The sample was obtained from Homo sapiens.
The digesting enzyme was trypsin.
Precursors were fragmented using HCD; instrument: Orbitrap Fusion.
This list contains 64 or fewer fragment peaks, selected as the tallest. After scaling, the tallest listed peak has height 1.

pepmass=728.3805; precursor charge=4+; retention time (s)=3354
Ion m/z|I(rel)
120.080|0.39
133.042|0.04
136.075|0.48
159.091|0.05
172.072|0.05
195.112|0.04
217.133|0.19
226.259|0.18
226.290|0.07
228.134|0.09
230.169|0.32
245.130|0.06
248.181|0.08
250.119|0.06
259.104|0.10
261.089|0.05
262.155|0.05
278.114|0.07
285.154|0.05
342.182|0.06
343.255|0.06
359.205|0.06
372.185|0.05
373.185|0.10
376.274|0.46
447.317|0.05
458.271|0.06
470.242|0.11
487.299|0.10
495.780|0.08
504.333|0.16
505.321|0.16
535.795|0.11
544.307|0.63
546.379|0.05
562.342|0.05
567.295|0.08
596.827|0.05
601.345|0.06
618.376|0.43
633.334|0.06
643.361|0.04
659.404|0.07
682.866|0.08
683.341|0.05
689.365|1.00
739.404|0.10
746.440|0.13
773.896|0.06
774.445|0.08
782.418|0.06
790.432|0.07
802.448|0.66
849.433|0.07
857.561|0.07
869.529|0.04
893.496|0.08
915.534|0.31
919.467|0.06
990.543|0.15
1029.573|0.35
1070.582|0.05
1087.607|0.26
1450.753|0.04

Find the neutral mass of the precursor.
The expression (m/z − 1.00728) × 4 evaluates to 2909.493 Da.

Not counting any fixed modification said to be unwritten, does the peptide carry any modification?
Yes, list a TMT 6/10/11-plex tag on the N-terminus and a TMT 6/10/11-plex tag on K22.

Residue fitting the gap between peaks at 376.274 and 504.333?
Spacing 128.059 -> glutamine (Q), residue mass 128.059.

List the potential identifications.
1. (+229.16)-LGSSDILNYSGNLMEPPFQNQK(+229.16) (prob. 99%)

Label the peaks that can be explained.
120.080 immonium F
136.075 immonium Y
172.072 int(GN)
195.112 int(PP)
228.134 int(LN)
230.169 cleaved tag
245.130 int(LM)
250.119 int(NY-CO)
259.104 int(SGN)
261.089 int(ME)
278.114 int(NY)
285.154 int(GNL)
342.182 int(PPF)
343.255 b1
372.185 int(SGNL)
373.185 int(PFQ)
376.274 y1
495.780 y6(2+)
504.333 y2
535.795 y7-NH3(2+)
544.307 y7(2+)
601.345 y3-NH3
618.376 y3
689.365 b5
746.440 y4
802.448 b6
893.496 y5
915.534 b7
1029.573 b8
1070.582 y7-NH3
1087.607 y7

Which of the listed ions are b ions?
b1, b5, b6, b7 and b8.

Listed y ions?
y1, y2, y3, y4, y5, y6 and y7.

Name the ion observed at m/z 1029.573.
The signal at m/z 1029.573 is annotated b8: the first 8 residues (LGSSDILN), charge 1+.

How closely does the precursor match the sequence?
The computed m/z is 728.3822; the error is therefore -2.4 ppm.